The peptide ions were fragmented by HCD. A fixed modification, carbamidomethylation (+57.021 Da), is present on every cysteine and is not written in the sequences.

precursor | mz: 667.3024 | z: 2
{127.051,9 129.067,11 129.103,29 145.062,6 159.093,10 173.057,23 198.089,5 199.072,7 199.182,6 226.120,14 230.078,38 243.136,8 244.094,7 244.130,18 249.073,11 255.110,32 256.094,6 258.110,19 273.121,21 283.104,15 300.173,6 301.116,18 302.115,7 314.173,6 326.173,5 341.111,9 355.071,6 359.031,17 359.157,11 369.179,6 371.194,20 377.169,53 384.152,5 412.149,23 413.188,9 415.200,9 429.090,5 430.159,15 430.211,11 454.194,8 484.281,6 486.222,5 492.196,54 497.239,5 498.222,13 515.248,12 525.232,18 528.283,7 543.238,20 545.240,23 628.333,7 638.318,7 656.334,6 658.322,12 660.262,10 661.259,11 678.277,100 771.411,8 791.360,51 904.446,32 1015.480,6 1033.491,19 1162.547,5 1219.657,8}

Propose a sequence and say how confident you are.
- GDGAELIWDKDD	0.99

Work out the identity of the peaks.
int GA = 129.067, a2 = 145.062, imm W = 159.093, b2 = 173.057, b3 = 230.078, int EL = 243.136, int DGA = 244.094, int DK = 244.130, y2 = 249.073, int GAE = 258.110, a4 = 273.121, b4-H2O = 283.104, int IW = 300.173, b4 = 301.116, int WD = 302.115, int AEL = 314.173, y3-H2O = 359.157, int GAEL = 371.194, y3 = 377.169, b5-H2O = 412.149, int IWD = 415.200, b5 = 430.159, int WDK = 430.211, y4 = 492.196, b6-H2O = 525.232, int LIWD = 528.283, int WDKD = 545.240, a7 = 628.333, b7-H2O = 638.318, b7 = 656.334, y5-H2O = 660.262, y5 = 678.277, y6 = 791.360, y7 = 904.446, y8-H2O = 1015.480, y8 = 1033.491

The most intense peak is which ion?
The ion y5 gives the peak at m/z 678.277; it corresponds to the last 5 residues (WDKDD), charge 1+.